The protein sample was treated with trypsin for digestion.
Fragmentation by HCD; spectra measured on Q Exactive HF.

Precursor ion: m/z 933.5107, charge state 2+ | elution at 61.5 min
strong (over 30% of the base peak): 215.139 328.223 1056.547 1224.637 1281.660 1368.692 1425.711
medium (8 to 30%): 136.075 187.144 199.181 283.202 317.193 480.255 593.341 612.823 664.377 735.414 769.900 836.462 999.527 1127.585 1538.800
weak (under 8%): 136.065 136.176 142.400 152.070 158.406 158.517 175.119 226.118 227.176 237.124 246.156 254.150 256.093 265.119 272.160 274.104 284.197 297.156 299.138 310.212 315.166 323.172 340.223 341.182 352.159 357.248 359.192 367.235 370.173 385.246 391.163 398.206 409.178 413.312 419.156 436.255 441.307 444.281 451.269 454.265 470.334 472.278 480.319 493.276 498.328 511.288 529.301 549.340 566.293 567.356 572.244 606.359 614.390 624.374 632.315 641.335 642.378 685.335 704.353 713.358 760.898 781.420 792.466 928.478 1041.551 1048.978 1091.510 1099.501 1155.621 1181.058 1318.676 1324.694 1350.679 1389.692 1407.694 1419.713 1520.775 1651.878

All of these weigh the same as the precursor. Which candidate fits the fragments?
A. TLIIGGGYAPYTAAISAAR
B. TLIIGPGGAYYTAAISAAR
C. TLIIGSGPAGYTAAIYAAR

It is C, TLIIGSGPAGYTAAIYAAR. Per candidate, the matched b and y ions number 13 for A, 13 for B and 26 for C.

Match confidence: 99%
Marked peaks: 175.119 = y1 | 246.156 = y2 | 317.193 = y3 | 480.255 = y4 | 593.341 = y5 | 664.377 = y6 | 735.414 = y7 | 836.462 = y8 | 999.527 = y9 | 1056.547 = y10 | 1127.585 = y11 | 1224.637 = y12 | 612.823 = y12++ | 1281.660 = y13 | 641.335 = y13++ | 1368.692 = y14 | 1425.711 = y15 | 713.358 = y15++ | 1538.800 = y16 | 769.900 = y16++ | 1651.878 = y17 | 215.139 = b2 | 328.223 = b3 | 441.307 = b4 | 498.328 = b5 | 642.378 = b7 | 1350.679 = y14-H2O | 1407.694 = y15-H2O | 704.353 = y15-H2O++ | 1520.775 = y16-H2O | 760.898 = y16-H2O++ | 310.212 = b3-H2O | 480.319 = b5-H2O | 624.374 = b7-H2O | 792.466 = b9-H2O | 187.144 = a2 | 413.312 = a4 | 470.334 = a5 | 614.390 = a7 | 199.181 = internal-LI-CO | 226.118 = internal-GPA | 227.176 = internal-LI | 237.124 = internal-YT-CO | 265.119 = internal-YT | 284.197 = internal-IIG | 299.138 = internal-GSGP | 315.166 = internal-IGSG | 136.075 = imm Y